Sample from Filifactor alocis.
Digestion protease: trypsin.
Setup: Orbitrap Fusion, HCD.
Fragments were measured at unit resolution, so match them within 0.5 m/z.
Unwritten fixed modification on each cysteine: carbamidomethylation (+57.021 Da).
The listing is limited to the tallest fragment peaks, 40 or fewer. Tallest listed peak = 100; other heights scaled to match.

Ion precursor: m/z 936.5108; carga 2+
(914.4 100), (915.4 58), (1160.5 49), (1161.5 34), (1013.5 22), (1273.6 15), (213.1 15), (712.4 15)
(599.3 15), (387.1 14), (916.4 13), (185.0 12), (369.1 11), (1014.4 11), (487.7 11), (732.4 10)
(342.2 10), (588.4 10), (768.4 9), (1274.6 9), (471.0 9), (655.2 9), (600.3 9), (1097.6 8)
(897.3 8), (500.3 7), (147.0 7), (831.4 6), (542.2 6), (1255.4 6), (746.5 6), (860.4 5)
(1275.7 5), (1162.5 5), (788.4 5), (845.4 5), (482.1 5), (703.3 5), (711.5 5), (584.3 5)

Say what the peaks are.
147.0: y1 +K | 588.4: y5 | 703.3: y6 +D | 914.4: y8 +PN | 1013.5: y9 +V | 1160.5: y10 +F | 1273.6: y11 +I | 213.1: b2 +LV | 342.2: b3 +E | 471.0: b4 +E | 599.3: b5 +Q | 712.4: b6 +I | 897.3: y8-NH3 | 1255.4: y11-H2O | 185.0: a2 | 831.4: a7 | 915.4: y8 isotope | 1014.4: y9 isotope | 1161.5: y10 isotope | 1274.6: y11 isotope

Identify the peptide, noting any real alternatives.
{"LVEEQIFVPNDTNLLK": "99%"}

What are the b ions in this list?
b2, b3, b4, b5 and b6.